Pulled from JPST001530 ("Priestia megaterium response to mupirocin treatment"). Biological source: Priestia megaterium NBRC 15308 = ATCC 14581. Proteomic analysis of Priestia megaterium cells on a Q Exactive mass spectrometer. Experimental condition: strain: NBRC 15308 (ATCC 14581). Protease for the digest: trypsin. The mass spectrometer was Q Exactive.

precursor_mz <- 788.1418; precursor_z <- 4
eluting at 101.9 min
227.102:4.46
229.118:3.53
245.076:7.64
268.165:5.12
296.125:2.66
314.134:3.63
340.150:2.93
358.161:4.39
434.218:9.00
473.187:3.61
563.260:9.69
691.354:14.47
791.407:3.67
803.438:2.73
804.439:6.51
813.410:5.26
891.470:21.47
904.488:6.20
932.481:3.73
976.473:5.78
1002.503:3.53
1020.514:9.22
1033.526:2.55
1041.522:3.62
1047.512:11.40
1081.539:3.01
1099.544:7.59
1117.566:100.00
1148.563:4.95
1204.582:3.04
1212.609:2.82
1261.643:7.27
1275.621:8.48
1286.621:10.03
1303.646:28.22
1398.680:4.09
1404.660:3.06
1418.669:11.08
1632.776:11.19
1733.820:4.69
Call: ITAYADRLLEDLDELDWPESIKEMQR
Posterior probability: 0.90
PTMs: none
Formula: C138H217N35O47S
Cleavages seen: 12 of 25
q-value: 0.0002
Protein: Leucine--tRNA ligase (leuS, A0A0B6AX58)
Identified fragments:
227.102:4.46 = int. PE
229.118:3.53 = int. DL
245.076:7.64 = int. ED
268.165:5.12 = b3-H2O
296.125:2.66 = int. PES-H2O
314.134:3.63 = int. PES
340.150:2.93 = int. LED-H2O
358.161:4.39 = int. LED
434.218:9.00 = y3
473.187:3.61 = int. EDLD
563.260:9.69 = y4
691.354:14.47 = y5
791.407:3.67 = b7
803.438:2.73 = ?
804.439:6.51 = y6
813.410:5.26 = ?
891.470:21.47 = y7
904.488:6.20 = b8
932.481:3.73 = ?
976.473:5.78 = ?
1002.503:3.53 = y8-H2O
1020.514:9.22 = y8
1033.526:2.55 = ?
1041.522:3.62 = ?
1047.512:11.40 = ?
1081.539:3.01 = ?
1099.544:7.59 = ?
1117.566:100.00 = y9
1148.563:4.95 = ?
1204.582:3.04 = ?
1212.609:2.82 = ?
1261.643:7.27 = b11
1275.621:8.48 = ?
1286.621:10.03 = y10-NH3
1303.646:28.22 = y10
1398.680:4.09 = ?
1404.660:3.06 = ?
1418.669:11.08 = y11
1632.776:11.19 = ?
1733.820:4.69 = ?